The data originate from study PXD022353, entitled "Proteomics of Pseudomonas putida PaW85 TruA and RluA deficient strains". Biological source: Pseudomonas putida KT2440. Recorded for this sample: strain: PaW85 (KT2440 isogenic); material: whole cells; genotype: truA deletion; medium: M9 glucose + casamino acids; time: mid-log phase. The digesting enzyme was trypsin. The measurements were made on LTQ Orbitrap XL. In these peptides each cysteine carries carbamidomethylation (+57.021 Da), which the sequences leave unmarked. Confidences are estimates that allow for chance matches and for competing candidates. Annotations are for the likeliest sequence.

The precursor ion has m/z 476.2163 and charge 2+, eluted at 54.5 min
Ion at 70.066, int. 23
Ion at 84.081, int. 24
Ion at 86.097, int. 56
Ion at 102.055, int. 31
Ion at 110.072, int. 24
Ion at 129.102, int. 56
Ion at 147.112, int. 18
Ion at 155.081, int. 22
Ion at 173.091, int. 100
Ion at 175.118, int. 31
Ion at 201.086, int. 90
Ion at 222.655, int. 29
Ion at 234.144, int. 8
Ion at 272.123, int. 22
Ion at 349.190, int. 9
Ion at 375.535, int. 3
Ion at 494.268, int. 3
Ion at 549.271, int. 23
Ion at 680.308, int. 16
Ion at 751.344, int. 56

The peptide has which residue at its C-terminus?
K = lysine.

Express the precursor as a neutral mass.
That works out to 950.418 Da: (m/z − 1.00728) × 2.

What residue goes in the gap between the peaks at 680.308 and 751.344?
The gap comes to 71.036. The residue that fits is alanine (A), residue mass 71.037.

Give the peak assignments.
84.081 (immonium K-NH3); 102.055 (immonium E); 129.102 (y1-H2O); 147.112 (y1); 173.091 (a2); 201.086 (b2); 272.123 (b3); 349.190 (y3); 549.271 (y5); 680.308 (y6); 751.344 (y7)

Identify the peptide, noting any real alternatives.
AEAMAEAMK, very strong

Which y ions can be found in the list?
y1, y3, y5, y6 and y7.